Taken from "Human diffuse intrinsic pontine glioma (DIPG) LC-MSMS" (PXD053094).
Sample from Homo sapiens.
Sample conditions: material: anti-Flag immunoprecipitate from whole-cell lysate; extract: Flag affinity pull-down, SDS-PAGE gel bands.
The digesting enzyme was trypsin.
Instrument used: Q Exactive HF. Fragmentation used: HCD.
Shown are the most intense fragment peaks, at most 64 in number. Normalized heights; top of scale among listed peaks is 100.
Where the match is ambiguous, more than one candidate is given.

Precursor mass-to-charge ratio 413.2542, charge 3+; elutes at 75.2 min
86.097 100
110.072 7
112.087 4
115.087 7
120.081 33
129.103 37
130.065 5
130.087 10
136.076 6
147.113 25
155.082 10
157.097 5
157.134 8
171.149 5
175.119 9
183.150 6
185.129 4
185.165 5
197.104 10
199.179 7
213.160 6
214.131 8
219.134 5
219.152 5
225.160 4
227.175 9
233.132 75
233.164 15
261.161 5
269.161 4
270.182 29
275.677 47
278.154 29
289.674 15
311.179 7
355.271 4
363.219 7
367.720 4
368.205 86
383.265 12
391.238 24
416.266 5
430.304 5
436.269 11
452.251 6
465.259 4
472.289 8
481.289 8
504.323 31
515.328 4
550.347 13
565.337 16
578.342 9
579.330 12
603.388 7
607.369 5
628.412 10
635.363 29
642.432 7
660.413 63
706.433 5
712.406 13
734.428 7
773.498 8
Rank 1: GRPGPIGVLLMK
Match confidence: 99%
Elemental formula: C56H100N16O13S | Calculated mass: 1236.7376 Da | Error: +2.5 ppm | Matched intensity: 71% | Organism: Homo sapiens | Precursor neutral mass: 1236.741 Da
Fragment ions:
86.097 100 immonium L/I
110.072 7 unknown
112.087 4 immonium R-NH3
115.087 7 unknown
120.081 33 unknown
129.103 37 y1-H2O
130.065 5 unknown
130.087 10 y1-NH3
136.076 6 unknown
147.113 25 y1
155.082 10 internal-PG
157.097 5 internal-GV
157.134 8 unknown
171.149 5 unknown
175.119 9 unknown
183.150 6 unknown
185.129 4 unknown
185.165 5 internal-VL-CO
197.104 10 b2-NH3
199.179 7 internal-LL-CO
213.160 6 internal-VL
214.131 8 b2
219.134 5 unknown
219.152 5 unknown
225.160 4 unknown
227.175 9 internal-LL
233.132 75 b5 2+
233.164 15 unknown
261.161 5 unknown
269.161 4 unknown
270.182 29 internal-IGV
275.677 47 unknown
278.154 29 y2
289.674 15 b6 2+
311.179 7 b3
355.271 4 unknown
363.219 7 unknown
367.720 4 b8 2+
368.205 86 b4
383.265 12 internal-IGVL
391.238 24 y3
416.266 5 unknown
430.304 5 unknown
436.269 11 unknown
452.251 6 unknown
465.259 4 b5
472.289 8 b10-NH3 2+
481.289 8 unknown
504.323 31 y4
515.328 4 unknown
550.347 13 a6
565.337 16 unknown
578.342 9 b6
579.330 12 unknown
603.388 7 y5
607.369 5 a7
628.412 10 unknown
635.363 29 b7
642.432 7 unknown
660.413 63 y6
706.433 5 a8
712.406 13 unknown
734.428 7 b8
773.498 8 y7